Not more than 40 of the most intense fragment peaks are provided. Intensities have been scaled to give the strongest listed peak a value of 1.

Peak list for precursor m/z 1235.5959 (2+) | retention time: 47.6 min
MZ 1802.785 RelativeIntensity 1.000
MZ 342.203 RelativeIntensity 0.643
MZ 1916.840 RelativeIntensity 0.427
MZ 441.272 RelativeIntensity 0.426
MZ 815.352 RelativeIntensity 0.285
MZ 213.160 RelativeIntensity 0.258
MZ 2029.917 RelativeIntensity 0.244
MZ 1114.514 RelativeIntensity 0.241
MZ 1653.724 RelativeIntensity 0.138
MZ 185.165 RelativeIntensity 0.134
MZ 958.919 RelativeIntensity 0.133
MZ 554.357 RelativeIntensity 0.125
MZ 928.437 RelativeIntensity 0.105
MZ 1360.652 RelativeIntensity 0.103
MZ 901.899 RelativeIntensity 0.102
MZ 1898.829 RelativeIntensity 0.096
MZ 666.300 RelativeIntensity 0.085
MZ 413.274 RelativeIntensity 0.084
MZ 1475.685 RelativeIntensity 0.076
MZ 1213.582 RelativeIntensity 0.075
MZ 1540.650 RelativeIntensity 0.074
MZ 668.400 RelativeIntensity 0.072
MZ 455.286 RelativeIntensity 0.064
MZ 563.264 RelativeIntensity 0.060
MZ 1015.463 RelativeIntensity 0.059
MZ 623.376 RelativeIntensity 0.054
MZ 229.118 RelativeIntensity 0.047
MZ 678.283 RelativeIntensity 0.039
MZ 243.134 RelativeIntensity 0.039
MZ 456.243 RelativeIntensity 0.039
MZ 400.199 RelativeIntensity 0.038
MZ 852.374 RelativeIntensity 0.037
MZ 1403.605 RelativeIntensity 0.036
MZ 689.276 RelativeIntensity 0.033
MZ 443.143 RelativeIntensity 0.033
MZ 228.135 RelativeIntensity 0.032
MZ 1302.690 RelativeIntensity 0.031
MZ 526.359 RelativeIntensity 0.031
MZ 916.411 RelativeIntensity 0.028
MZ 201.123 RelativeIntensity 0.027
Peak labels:
mz,ion
1802.79,y14
342.20,b3
1916.84,y15
441.27,b4
815.35,y6
213.16,b2
2029.92,y16
1114.51,y8
185.17,a2
958.92,y15(2+)
554.36,b5
928.44,y7
1360.65,y10
901.90,y14(2+)
1898.83,y15-H2O
413.27,a4
1475.69,y11
1213.58,y9
668.40,b6
455.29,internal-IEVI
563.26,y4
1015.46,y16(2+)
229.12,internal-EV
243.13,internal-IE
456.24,internal-EVIN
400.20,y3
689.28,internal-PDDDFV
443.14,internal-PDDD
228.14,internal-IN
526.36,a5
201.12,internal-EV-CO
Interpretation: VIEVINPDDDFVWIHDYHLM (secure)
Mods: none
Formula: C115H164N26O33S
Calculated mass: 2469.1675 Da
Explained intensity: 91%
Backbone bonds with an ion: 13 of 19
From protein: Probable alpha,alpha-trehalose-phosphate synthase [UDP-forming] 7 (TPS7, Q9LMI0)
Residues: 189-208
Species: Arabidopsis thaliana
Measured neutral mass: 2469.177 Da
Specificity: one end was not made by the enzyme

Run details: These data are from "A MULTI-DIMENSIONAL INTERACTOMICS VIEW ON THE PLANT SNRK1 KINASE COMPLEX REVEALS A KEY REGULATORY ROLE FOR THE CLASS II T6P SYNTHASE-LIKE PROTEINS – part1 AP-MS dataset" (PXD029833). In terms of species, the sample is from Arabidopsis thaliana. Digestion protease: trypsin.